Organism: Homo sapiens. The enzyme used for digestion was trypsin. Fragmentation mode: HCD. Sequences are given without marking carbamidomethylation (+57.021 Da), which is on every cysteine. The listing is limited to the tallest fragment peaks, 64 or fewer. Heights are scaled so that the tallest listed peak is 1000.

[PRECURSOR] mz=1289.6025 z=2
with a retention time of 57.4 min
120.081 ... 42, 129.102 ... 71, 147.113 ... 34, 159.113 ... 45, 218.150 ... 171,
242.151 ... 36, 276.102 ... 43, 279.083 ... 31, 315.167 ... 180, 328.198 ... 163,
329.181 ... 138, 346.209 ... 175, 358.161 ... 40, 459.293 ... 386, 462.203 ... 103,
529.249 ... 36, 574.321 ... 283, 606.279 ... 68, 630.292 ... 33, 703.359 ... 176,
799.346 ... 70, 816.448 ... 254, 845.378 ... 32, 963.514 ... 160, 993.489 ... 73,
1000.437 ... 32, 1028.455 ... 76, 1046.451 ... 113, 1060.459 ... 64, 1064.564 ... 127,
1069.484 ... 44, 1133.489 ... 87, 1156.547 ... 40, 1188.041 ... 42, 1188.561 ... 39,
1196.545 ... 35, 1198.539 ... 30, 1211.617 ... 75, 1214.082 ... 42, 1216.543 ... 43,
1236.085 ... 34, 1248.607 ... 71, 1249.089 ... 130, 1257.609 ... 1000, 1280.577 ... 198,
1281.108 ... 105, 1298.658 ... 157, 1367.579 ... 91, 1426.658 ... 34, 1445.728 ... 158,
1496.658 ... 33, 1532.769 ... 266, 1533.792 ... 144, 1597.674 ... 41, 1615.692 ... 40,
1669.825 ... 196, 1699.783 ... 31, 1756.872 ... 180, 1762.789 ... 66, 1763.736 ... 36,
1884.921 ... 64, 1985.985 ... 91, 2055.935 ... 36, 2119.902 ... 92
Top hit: SVQM[Oxidation]MTQSHSFSFTFLEDLQAK, 95%
Elemental formula: C113H172N28O37S2; Calculated monoisotopic mass: 2577.1880 Da; Precursor error: +1.0 ppm; Matched intensity: 87%; Backbone bonds with an ion: 20 of 21; Source protein: Serpin B13 (SERPINB13, Q9UIV8); Location: 210-231; Species: Homo sapiens; Precursor neutral mass: 2577.190 Da
Peaks accounted for:
  120.081 Imm-F
  129.102 y1-H2O
  147.113 y1
  159.113 a2
  218.150 y2
  242.151 internal-LQ
  276.102 internal-QM[Oxidation]
  279.083 internal-M[Oxidation]M
  315.167 b3
  328.198 y3-H2O
  329.181 y3-NH3
  346.209 y3
  358.161 internal-LED
  459.293 y4
  462.203 b4
  529.249 b5-CH4SO
  574.321 y5
  630.292 b6-CH4SO
  703.359 y6
  799.346 b14-H2O^2+
  816.448 y7
  845.378 b8-CH4SO
  963.514 y8
  993.489 y17^2+
  1046.451 b9
  1060.459 b18^2+
  1064.564 y9
  1133.489 b10
  1188.041 y20-NH3^2+
  1196.545 y20^2+
  1211.617 y10
  1216.543 b21^2+
  1257.609 prec-CH4SO^2+
  1280.577 prec-H2O^2+
  1281.108 prec-NH3^2+
  1298.658 y11
  1367.579 b12
  1445.728 y12
  1496.658 b13-H2O
  1532.769 y13
  1597.674 b14-H2O
  1615.692 b14
  1669.825 y14
  1756.872 y15
  1762.789 b15
  1884.921 y16
  1985.985 y17
  2119.902 b18